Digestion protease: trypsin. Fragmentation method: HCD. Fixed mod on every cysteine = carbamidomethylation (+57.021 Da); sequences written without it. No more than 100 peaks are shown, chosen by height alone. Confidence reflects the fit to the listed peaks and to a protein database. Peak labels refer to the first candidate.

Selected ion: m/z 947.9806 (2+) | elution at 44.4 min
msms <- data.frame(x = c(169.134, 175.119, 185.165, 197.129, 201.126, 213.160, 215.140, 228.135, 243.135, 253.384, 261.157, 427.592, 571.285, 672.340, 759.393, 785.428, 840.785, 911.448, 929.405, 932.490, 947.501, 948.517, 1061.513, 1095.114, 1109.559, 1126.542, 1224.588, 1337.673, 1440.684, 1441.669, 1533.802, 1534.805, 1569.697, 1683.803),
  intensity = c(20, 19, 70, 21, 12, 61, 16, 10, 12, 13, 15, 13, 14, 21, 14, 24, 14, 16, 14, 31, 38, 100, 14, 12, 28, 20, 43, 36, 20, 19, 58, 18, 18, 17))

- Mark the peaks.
  m/z 185.165: a2
m/z 197.129: internal LT-H2O
m/z 213.160: b2
m/z 215.140: internal LT
m/z 243.135: internal LE
m/z 261.157: y2
m/z 571.285: y4
m/z 672.340: y5
m/z 785.428: y6
m/z 932.490: y7
m/z 1061.513: y8
m/z 1224.588: y9
m/z 1440.684: y11
m/z 1569.697: y12

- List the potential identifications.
  LVLEDTYEFLTYFNK, 0.99